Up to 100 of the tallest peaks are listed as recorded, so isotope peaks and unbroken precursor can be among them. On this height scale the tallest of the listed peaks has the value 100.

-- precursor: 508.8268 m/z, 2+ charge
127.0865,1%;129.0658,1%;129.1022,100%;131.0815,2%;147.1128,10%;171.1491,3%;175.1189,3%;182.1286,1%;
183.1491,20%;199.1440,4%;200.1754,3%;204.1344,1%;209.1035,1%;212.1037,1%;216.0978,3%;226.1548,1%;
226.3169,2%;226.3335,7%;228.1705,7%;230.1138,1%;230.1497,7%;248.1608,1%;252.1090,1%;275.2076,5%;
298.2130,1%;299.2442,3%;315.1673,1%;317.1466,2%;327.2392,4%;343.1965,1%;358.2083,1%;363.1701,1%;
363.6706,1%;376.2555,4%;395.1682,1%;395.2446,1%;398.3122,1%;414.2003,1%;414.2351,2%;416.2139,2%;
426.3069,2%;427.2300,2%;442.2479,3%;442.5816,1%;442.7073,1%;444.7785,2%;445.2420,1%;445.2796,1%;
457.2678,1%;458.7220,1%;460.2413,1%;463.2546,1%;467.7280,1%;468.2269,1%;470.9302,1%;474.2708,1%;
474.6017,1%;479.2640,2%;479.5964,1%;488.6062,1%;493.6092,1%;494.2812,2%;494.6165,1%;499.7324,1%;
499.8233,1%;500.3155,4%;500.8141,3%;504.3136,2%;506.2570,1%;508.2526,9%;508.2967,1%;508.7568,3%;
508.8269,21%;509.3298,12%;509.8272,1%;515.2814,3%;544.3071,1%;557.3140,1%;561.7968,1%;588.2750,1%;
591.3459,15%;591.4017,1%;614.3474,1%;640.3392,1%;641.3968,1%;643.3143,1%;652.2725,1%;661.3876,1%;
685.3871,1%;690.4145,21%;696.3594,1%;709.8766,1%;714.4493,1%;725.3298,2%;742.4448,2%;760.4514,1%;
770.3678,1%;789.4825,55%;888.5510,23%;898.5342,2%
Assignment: KVVVSQTKK, probability 99%
PTMs: none | Formula: C45H85N13O13 | Error: +0.1 ppm | Share of listed intensity explained: 76% | Backbone bonds with an ion: 8 of 8 | Observed mass: 1015.639 Da
Ions assigned: 147.11: y1+, 275.21: y2+, 376.26: y3+, 504.31: y4+, 591.35: y5+, 690.41: y6+, 789.48: y7+, 395.24: y7++, 888.55: y8+, 444.78: y8++, 228.17: b2+, 327.24: b3+, 426.31: b4+, 641.40: b6+, 742.44: b7+, 129.10: y1-H2O+, 200.18: a2+, 299.24: a3+, 398.31: a4+, 714.45: a7+, 499.82: prec-H2O++, 500.32: prec-NH3++, 508.83: prec++, 171.15: internal VV-CO, 199.14: internal VV, 212.10: internal QT-H2O, 216.10: internal SQ, 230.11: internal QT, 230.15: internal TK, 298.21: internal VVV, 315.17: internal VSQ, 317.15: internal SQT, 358.21: internal QTK, 414.24: internal VVSQ, 416.21: internal VSQT, 445.24: internal SQTK, 445.28: y8++ iso1, 500.81: prec-NH3++ iso1, 509.33: prec++ iso1, 509.83: prec++ iso2

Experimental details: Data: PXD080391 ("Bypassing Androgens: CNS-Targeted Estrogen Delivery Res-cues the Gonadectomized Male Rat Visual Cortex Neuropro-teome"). The sample comes from Rattus norvegicus. Digestion protease: trypsin. Measurements were performed with Orbitrap Exploris 480 as the instrument.